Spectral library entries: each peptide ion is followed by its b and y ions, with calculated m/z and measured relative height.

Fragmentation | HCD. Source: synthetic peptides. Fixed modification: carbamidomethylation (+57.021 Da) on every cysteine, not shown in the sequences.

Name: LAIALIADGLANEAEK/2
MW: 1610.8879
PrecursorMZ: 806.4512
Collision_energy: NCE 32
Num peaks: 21
147.113 100 y1
185.128 440 b2
276.155 40 y2
298.213 699 b3
347.193 110 y3
369.250 999 b4
476.235 100 y4
482.334 509 b5
590.278 190 y5
595.418 60 b6
661.315 240 y6
666.455 20 b7
774.399 50 y7
781.482 20 b8
831.421 679 y8
946.448 529 y9
1017.485 899 y10
1130.569 539 y11
1243.653 250 y12
1314.690 210 y13
1427.774 40 y14

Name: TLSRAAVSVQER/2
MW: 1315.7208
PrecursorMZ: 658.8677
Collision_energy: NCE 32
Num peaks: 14
175.119 999 y1
215.139 290 b2
458.272 306 b4
529.309 48 b5
551.802 210 y10++
618.321 564 y5
699.415 338 b7
717.389 338 y6
786.447 274 b8
788.426 435 y7
859.463 725 y8
885.515 483 b9
1013.574 338 b10
1142.616 564 b11

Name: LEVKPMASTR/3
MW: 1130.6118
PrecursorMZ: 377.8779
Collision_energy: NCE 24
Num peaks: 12
175.119 30 y1
243.134 160 b2
276.167 20 y2
331.668 230 y6++
363.199 90 y3
395.716 200 y7++
434.236 120 y4
445.250 140 y8++
509.771 280 y9++
565.276 60 y5
662.329 999 y6
790.424 40 y7

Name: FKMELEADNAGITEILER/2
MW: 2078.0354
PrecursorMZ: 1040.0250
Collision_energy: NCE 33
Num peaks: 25
175.119 370 y1
276.171 659 b2
304.162 100 y2
407.211 370 b3
417.246 270 y3
530.330 280 y4
536.254 250 b4
649.338 220 b5
651.338 70 y12++
659.372 60 y5
760.420 460 y6
778.380 260 b6
849.417 160 b7
873.504 160 y7
930.525 629 y8
964.444 180 b8
966.491 200 y17++
1001.563 410 y9
1115.605 669 y10
1230.632 789 y11
1301.670 999 y12
1430.712 739 y13
1543.796 330 y14
1672.839 90 y15
1803.879 90 y16

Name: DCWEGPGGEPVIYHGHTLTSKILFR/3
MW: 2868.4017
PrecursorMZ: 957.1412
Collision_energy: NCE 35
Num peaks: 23
175.119 440 y1
276.065 999 b2
322.187 90 y2
435.271 80 y3
462.144 160 b3
591.187 60 b4
636.875 60 y11++
705.404 150 y12++
763.482 60 y6
786.936 150 y13++
843.478 130 y14++
864.530 100 y7
941.539 529 y16++
977.614 90 y8
1034.571 50 y18++
1063.081 70 y19++
1078.662 130 y9
1111.608 240 y20++
1140.118 300 y21++
1204.640 80 y22++
1215.721 60 y10
1272.742 300 y11
1409.801 120 y12

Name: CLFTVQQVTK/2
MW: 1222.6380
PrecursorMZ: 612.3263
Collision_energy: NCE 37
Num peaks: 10
147.113 689 y1
248.160 619 y2
274.122 999 b2
347.229 480 y3
421.190 400 b3
475.287 360 y4
603.346 370 y5
702.414 370 y6
803.462 689 y7
950.531 909 y8

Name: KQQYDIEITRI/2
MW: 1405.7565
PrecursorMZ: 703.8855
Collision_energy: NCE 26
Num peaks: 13
257.161 285 b2
385.219 285 b3
389.251 143 y3
502.335 285 y4
631.377 571 y5
638.338 285 b10++
639.838 428 y10++
663.310 285 b5
744.461 571 y6
859.488 571 y7
1022.552 714 y8
1150.610 999 y9
1278.669 428 y10